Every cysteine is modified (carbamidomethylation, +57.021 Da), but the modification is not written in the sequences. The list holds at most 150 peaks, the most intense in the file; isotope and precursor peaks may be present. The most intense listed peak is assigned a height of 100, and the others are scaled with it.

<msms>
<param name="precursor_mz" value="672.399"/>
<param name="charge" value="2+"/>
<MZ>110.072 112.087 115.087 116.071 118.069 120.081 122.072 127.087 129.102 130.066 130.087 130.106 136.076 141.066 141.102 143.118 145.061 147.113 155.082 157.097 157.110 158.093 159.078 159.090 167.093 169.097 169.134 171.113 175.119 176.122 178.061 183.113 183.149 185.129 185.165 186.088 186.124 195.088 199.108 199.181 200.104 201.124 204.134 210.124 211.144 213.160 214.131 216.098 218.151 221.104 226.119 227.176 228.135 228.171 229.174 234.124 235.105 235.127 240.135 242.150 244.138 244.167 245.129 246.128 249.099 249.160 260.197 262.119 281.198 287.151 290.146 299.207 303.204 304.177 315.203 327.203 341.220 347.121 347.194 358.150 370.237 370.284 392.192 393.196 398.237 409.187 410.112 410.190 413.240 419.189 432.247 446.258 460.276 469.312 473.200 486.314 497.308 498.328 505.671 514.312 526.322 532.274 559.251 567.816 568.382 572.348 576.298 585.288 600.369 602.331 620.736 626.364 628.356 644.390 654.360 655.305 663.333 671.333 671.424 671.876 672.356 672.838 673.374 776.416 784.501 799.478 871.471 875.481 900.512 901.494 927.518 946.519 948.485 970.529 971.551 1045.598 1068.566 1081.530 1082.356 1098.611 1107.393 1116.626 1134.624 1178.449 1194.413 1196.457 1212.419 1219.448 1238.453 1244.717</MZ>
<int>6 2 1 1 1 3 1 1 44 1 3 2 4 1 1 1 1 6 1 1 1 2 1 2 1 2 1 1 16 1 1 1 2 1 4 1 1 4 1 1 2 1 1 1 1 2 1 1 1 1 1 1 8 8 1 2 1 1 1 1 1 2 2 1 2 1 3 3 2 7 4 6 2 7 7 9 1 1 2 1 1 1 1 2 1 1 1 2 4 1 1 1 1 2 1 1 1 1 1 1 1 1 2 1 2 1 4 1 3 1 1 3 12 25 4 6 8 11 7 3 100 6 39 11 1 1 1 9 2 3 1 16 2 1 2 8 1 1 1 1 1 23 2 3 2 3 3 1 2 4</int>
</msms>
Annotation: 147.113 (y1) | 303.204 (y3) | 432.247 (y4) | 576.298 (y6) | 663.333 (y7) | 776.416 (y8) | 875.481 (y9) | 946.519 (y10) | 1045.598 (y11) | 1116.626 (y12) | 1244.717 (y13) | 228.171 (b2) | 299.207 (b3) | 469.312 (b5) | 568.382 (b6) | 1098.611 (b12) | 129.102 (y1-H2O) | 130.087 (y1-NH3) | 211.144 (b2-NH3) | 281.198 (b3-H2O) | 242.150 (int(AVA)) | 341.220 (int(AVAV)) | 130.106 (y1-H2O M+1) | 229.174 (b2 M+1)
Candidates: {"VKAVAVLSGSEGVK": "99%"}
Elemental formula: C59H106N16O19; Measured neutral mass: 1342.783 Da

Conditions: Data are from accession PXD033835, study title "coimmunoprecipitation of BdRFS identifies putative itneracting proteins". Taxonomy: Brachypodium distachyon. Conditions of this sample: material: leaf; health: healthy; extract: co-immunoprecipitation eluate, in-gel trypsin digest. The peptides come from proteins digested with trypsin. The spectra were recorded on Q Exactive HF. Where isotope peaks gave a fragment's charge, it was converted to its singly charged m/z.